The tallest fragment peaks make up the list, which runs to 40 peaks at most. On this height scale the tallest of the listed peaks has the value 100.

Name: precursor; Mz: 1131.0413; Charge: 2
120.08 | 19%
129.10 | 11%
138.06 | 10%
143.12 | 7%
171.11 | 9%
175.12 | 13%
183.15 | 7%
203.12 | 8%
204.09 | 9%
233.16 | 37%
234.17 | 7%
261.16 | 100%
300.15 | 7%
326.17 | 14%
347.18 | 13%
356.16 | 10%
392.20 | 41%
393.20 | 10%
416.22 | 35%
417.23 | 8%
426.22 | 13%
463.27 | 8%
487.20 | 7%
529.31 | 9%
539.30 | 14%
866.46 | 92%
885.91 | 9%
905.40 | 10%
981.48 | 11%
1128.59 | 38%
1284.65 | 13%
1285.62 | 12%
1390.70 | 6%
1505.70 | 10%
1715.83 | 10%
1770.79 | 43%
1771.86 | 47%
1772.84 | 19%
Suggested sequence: FIMVPSGNMGVFDPTEIHNR 90%
Elemental formula: C100H153N27O29S2
Mass error: -3.9 ppm
Matched intensity: 55%
Peak annotations:
175.12	y1+
426.22	y3+
539.30	y4+
866.46	y7+
981.48	y8+
1284.65	y11+
1770.79	y16+
885.91	y16++
261.16	b2+
392.20	b3+
233.16	a2+
487.20	int(PSGNM)
120.08	immonium F

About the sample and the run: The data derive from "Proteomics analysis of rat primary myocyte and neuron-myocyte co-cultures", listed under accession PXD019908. Sampled organism(s): Rattus norvegicus. Protein digestion was performed with trypsin. What were the spectra measured on? Q Exactive.